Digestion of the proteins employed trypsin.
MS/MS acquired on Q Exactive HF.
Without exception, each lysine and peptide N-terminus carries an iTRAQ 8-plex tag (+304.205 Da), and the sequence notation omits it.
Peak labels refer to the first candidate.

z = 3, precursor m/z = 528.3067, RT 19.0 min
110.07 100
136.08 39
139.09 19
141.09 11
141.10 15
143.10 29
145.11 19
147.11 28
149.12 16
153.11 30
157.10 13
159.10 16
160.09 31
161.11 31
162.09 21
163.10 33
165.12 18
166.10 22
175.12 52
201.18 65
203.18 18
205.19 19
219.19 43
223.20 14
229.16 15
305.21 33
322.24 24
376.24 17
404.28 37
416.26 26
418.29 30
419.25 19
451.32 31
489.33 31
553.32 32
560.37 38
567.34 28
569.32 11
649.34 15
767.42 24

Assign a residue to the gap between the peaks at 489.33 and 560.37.
The distance between the peaks is 71.04, which fits the residue mass of alanine (A), 71.04.

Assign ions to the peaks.
110.07 (immonium H), 175.12 (y1), 305.21 (intact tag), 416.26 (y4), 418.29 (b1), 489.33 (b2), 553.32 (y5), 560.37 (b3)

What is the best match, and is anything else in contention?
IAALNQDHGLAR
ID confidence: 90%

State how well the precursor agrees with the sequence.
Theoretical m/z 528.3037; mass error +5.6 ppm.

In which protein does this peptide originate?
2-oxoadipate dehydrogenase complex component E1 (A0A3Q1FI60), residues 52 to 63.

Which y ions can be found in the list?
y1, y4 and y5.